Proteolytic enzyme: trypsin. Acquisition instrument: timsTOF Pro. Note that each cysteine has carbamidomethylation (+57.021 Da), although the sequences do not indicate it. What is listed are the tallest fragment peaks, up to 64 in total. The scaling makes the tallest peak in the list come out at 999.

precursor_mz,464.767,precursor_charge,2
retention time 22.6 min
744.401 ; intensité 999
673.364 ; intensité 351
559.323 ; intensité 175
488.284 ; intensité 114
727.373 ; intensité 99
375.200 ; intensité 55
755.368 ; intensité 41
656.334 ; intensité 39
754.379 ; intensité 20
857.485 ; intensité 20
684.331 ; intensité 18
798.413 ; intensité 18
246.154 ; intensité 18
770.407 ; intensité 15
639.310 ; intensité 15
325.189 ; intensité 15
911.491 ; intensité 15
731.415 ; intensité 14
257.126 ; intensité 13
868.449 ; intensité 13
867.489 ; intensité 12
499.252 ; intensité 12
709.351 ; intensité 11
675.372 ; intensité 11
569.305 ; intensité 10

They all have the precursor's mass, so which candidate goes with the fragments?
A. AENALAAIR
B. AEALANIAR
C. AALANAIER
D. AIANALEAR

AIANALEAR (D). Matched b and y ion counts: 2 for A, 2 for B, 3 for C and 7 for D.

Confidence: very high
Ion assignments:
246.154 → y2
257.126 → int(ANA)
375.200 → y3
488.284 → y4
559.323 → y5
656.334 → y6-NH3
673.364 → y6
727.373 → y7-NH3
744.401 → y7
857.485 → y8